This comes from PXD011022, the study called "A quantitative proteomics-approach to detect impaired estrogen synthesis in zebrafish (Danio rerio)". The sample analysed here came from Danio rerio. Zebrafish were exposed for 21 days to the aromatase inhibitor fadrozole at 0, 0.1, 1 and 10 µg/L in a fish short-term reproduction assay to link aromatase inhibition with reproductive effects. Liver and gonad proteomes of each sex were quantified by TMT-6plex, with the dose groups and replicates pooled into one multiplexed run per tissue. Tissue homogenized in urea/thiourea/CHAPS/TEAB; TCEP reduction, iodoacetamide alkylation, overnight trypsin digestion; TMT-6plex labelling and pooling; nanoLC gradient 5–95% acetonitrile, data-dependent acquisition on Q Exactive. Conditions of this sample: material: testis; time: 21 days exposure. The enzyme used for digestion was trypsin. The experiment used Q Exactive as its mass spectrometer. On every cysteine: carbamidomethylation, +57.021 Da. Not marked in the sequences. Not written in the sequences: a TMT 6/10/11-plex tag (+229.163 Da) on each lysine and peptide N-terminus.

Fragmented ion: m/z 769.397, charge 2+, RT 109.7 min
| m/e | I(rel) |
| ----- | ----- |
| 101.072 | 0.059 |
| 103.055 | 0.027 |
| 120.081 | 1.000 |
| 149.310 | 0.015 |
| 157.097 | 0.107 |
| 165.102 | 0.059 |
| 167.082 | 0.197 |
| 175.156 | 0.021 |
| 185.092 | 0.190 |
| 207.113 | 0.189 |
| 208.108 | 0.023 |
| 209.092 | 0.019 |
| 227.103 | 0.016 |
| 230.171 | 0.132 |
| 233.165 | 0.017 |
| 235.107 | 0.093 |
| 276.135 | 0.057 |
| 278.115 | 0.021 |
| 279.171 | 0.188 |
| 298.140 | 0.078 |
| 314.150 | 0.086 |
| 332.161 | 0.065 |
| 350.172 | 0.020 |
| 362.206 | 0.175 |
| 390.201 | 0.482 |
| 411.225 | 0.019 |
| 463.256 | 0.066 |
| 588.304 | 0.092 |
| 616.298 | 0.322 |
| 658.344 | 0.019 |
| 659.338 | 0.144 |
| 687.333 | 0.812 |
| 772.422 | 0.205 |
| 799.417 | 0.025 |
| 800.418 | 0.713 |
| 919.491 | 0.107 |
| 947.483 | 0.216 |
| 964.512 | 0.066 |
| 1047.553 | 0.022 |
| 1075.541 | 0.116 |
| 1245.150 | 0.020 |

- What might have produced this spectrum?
  1. CPEALFQPSFL	firm

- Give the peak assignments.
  {"101.072": "imm. Q", "120.081": "imm. F", "157.097": "internal PS-CO", "167.082": "internal PS-H2O", "185.092": "internal PS", "207.113": "internal SF-CO", "209.092": "internal PE-H2O", "227.103": "internal PE", "230.171": "tag ion", "235.107": "internal SF", "276.135": "internal FQ", "279.171": "y2", "298.140": "internal PEA", "314.150": "internal PSF-H2O", "332.161": "internal PSF", "362.206": "a1", "390.201": "b1", "411.225": "internal PEAL", "463.256": "y4", "588.304": "a3", "616.298": "b3", "659.338": "a4", "687.333": "b4", "772.422": "a5", "800.418": "b5", "919.491": "a6", "947.483": "b6", "1047.553": "a7", "1075.541": "b7"}

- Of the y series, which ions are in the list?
  y2 and y4.

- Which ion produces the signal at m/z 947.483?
  m/z 947.483 is labelled b6, which refers to the first 6 residues (CPEALF), charge 1+.

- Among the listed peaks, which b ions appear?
  b1, b3, b4, b5, b6 and b7.